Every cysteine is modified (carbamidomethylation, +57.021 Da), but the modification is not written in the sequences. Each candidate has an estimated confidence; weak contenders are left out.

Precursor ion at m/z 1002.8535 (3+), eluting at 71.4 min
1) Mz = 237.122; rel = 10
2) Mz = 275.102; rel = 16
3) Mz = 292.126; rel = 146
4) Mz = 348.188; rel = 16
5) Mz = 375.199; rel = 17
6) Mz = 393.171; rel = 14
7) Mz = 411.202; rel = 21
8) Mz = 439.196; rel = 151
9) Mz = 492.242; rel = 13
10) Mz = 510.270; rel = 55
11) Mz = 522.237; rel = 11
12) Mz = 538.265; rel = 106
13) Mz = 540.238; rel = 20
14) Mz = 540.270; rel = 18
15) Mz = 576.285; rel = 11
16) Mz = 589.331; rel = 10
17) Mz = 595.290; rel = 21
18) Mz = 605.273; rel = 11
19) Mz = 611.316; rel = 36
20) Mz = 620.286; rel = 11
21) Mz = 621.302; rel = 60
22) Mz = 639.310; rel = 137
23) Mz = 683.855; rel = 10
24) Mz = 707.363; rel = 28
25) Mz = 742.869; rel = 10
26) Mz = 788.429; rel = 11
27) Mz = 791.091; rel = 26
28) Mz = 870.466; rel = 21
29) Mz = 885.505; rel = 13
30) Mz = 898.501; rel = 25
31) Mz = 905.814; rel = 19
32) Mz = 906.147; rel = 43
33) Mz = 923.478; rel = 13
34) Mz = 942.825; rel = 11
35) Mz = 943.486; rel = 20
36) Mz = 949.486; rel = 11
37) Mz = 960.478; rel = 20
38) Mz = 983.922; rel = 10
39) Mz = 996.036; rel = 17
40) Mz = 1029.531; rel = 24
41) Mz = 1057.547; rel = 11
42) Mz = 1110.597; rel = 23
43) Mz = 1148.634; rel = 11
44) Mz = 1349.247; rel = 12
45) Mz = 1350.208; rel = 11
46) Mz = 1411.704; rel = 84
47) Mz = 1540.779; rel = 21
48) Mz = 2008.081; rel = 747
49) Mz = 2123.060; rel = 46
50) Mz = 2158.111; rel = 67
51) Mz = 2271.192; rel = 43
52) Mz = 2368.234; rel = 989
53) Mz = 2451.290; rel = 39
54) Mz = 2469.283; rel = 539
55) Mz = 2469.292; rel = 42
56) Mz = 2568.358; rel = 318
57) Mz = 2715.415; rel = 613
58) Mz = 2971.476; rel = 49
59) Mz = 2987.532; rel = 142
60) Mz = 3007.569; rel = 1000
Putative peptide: YQFVTPLTSMVVTKPQEGDVEVADKPK (confidence 90%)
Modified residues: none
Chemical formula: C135H216N32O43S
Calculated monoisotopic mass: 3005.5420 Da
Annotated peaks: 2368.234 = y(22), 2715.415 = y(25), 2568.358 = y(24), 439.196 = b(3), 292.126 = b(2), 639.310 = b(5), 538.265 = b(4), 1411.704 = y(13), 2158.111 = y(20), 621.302 = b(5)-H2O, 510.270 = a(4), 2271.192 = y(21), 906.147 = y(25)+++ iso1, 2469.292 = y(23), 2451.290 = y(23)-H2O, 611.316 = a(5), 870.466 = y(16)++, 411.202 = a(3), 905.814 = y(25)+++, 375.199 = QFV internal, 275.102 = b(2)-NH3, 885.505 = y(8), 1057.547 = y(10)

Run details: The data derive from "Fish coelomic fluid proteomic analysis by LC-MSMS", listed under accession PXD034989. The study characterises the proteome of rainbow trout coelomic fluid and looks for proteins that explain why salmonid eggs stay viable after ovulation. Coelomic fluid from three salmonid species was compared with ovarian fluid from non-salmonid fishes. Rainbow trout coelomic fluid was also fractionated by gel filtration and anion exchange, and the fractions that preserved egg viability were analysed. Peptides were produced with trypsin as the protease. What were the spectra measured on? timsTOF Pro.